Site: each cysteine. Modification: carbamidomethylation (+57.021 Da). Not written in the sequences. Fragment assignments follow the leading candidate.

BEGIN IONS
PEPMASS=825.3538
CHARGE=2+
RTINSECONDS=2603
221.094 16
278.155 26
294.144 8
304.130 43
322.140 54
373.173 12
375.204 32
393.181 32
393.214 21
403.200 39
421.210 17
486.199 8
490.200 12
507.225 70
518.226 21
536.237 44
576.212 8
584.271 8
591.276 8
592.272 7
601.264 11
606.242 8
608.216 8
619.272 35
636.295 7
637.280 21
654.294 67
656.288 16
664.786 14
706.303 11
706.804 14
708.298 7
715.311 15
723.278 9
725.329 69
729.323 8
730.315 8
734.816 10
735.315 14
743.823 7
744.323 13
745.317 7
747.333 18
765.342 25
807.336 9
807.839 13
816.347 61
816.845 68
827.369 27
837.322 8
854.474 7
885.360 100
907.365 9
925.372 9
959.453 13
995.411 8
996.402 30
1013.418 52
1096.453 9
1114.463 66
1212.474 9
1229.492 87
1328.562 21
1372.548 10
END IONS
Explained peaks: y2 +MK at 278.16 | y3 +D at 393.18 | y4 +N at 507.23 | y5 +F at 654.29 | y6 +A at 725.33 | y7 +C at 885.36 | y8 +Q at 1013.42 | y9 +T at 1114.46 | y10 +D at 1229.49 | y11 +V at 1328.56 | y11++ at 664.79 | y12++ +T at 715.31 | y13++ +G at 743.82 | b2 +YG at 221.09 | b3 +T at 322.14 | b4 +V at 421.21 | b5 +D at 536.24 | b6 +T at 637.28 | b7 +Q at 765.34 | b8 +C at 925.37 | b9 +A at 996.40 | b12 +FND at 1372.55 | y4-NH3 at 490.20 | y6-NH3 at 708.30 | y8-H2O at 995.41 | y9-H2O at 1096.45 | y10-NH3 at 1212.47 | y10-H2O++ at 606.24 | y12-H2O++ at 706.30 | y12-NH3++ at 706.80 | y13-H2O++ at 734.82 | y13-NH3++ at 735.32 | b3-H2O at 304.13 | b4-H2O at 403.20 | b5-H2O at 518.23 | b6-H2O at 619.27 | b7-H2O at 747.33 | b8-H2O at 907.37 | a3 at 294.14 | a4 at 393.21 | parent-H2O++ at 816.35 | parent-NH3++ at 816.85 | internal-GTVD at 373.17
Leading candidate: YGTVDTQCAFNDMK - confident, 99%
Precursor mass error: +4.2 ppm
Share of listed intensity explained: 85%
Bonds covered: 12 of 13
Stretches of unproven order: M13-K14

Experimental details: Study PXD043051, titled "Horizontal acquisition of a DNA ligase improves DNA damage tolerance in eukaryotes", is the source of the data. The sample under study is from Adineta vaga. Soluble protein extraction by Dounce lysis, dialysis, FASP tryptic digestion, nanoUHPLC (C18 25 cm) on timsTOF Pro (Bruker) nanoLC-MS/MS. Experimental condition: material: whole animal soluble protein extract. Digestion: trypsin. The measurements were made on timsTOF Pro.